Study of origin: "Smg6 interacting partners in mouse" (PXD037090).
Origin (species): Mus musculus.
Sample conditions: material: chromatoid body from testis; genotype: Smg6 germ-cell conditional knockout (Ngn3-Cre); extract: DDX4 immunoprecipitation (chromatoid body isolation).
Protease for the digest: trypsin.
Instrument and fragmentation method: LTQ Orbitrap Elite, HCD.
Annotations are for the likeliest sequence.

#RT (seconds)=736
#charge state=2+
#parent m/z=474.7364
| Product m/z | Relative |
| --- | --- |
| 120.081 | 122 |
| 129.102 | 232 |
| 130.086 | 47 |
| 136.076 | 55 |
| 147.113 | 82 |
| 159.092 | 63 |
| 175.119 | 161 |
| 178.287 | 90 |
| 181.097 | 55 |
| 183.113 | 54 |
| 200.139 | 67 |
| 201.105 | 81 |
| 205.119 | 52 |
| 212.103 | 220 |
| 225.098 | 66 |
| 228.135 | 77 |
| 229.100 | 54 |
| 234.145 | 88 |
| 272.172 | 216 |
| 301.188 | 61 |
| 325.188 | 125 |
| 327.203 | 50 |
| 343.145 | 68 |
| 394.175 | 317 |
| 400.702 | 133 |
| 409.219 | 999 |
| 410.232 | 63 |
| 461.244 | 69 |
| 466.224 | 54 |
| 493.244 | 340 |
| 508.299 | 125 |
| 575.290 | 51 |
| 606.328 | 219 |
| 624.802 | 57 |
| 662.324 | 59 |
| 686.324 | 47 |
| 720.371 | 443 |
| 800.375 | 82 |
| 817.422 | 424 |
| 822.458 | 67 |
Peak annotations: y1 +K = 147.113 | y2 +S = 234.145 | y3 +C(cam) = 394.175 | y4 +V = 493.244 | y5 +I = 606.328 | y6 +N = 720.371 | y7 +P = 817.422 | y7++ = 409.219 | b2 +MP = 229.100 | b3 +N = 343.145 | y1-H2O = 129.102 | y1-NH3 = 130.086 | y7-NH3++ = 400.702 | a2 = 201.105 | precursor-NH3++ = 466.224 | int(NI-CO) = 200.139 | int(PN) = 212.103 | int(NI) = 228.135 | int(PNI) = 325.188 | int(NIV) = 327.203
Best candidate: MPNIVC(cam)SK
Chance of being right: 0.99
Precursor mass error: +1.5 ppm
Explained intensity: 72%
Bond coverage: 7 of 7
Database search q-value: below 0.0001
From protein: L-lactate dehydrogenase (Ldhal6b, Q8BVP2)
Species: Mus musculus
Measured neutral mass: 947.458 Da
Residues whose order the peaks leave open: none